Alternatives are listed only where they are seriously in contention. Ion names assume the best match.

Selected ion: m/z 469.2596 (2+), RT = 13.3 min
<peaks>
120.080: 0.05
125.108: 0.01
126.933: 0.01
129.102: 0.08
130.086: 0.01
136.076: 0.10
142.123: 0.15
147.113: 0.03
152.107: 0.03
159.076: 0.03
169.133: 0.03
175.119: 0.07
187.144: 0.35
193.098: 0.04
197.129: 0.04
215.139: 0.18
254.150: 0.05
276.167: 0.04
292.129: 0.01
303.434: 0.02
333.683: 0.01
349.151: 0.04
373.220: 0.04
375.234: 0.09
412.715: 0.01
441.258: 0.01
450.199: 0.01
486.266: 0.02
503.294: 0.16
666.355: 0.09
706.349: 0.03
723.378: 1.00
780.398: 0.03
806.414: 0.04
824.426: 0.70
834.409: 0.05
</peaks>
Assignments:
y1 +R	175.119
y2 +T	276.167
y3 +V	375.234
y4 +Q	503.294
y5 +Y	666.355
y5++	333.683
y6 +G	723.378
y7 +T	824.426
y7++	412.715
b2 +IT	215.139
y4-NH3	486.266
y6-NH3	706.349
y7-H2O	806.414
b2-H2O	197.129
b3-H2O	254.150
a2	187.144
internal-TG	159.076
internal-YQ	292.129
internal-GYQ	349.151
internal-TGYQ	450.199
imm Y	136.076
Hits:
  ITGYQVTR [0.99]
Modified residues: none
Molecular formula: C41H68N12O13
Calculated mass: 936.5029 Da
Precursor error: +1.9 ppm
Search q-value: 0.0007
Observed mass: 936.505 Da
Order not shown by the fragments: none

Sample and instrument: Proteins were digested with trypsin. Tandem mass spectra were obtained by HCD.